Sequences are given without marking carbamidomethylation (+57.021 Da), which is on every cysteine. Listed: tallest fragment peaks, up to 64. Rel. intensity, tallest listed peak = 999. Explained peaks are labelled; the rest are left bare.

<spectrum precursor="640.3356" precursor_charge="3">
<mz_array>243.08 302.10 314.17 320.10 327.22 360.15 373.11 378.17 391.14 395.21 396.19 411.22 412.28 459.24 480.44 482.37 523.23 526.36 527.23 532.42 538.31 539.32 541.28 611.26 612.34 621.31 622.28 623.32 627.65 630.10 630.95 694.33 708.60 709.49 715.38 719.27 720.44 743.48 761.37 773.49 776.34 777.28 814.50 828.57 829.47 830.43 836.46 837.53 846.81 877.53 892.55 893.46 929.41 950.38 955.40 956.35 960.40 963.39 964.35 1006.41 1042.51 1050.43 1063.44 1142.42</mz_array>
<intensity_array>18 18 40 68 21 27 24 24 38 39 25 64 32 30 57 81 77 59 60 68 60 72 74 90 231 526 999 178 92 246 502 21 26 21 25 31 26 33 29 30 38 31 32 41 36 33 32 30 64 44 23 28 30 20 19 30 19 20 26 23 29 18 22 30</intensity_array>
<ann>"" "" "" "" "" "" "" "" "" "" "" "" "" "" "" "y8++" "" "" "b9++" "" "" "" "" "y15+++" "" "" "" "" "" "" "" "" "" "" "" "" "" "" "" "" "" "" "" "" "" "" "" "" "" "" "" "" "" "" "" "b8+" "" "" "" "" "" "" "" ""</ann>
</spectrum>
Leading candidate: SFYVRSTDPTM(+31.99)IKTLK
P(correct): 0.35
Not ruled out: -

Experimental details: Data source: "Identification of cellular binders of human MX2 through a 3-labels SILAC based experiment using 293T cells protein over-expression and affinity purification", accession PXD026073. Organism(s): Homo sapiens. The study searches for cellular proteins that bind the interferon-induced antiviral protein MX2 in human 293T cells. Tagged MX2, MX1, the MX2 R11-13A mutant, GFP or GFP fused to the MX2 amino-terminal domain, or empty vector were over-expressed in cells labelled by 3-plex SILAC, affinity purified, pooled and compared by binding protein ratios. SILAC-labelled 293T cells transfected with tagged constructs; streptavidin affinity purification; pooled samples on SDS-PAGE, in-gel trypsin digestion; nanoLC C18 reversed phase, Orbitrap Velos Pro, data-dependent Top20 CID. Recorded for this sample: strain: 293T; material: cell lysate; extract: streptavidin affinity purification. Proteolysis: trypsin. Instrument | LTQ Orbitrap Velos. The fragment scans are low resolution (about ±0.5 m/z).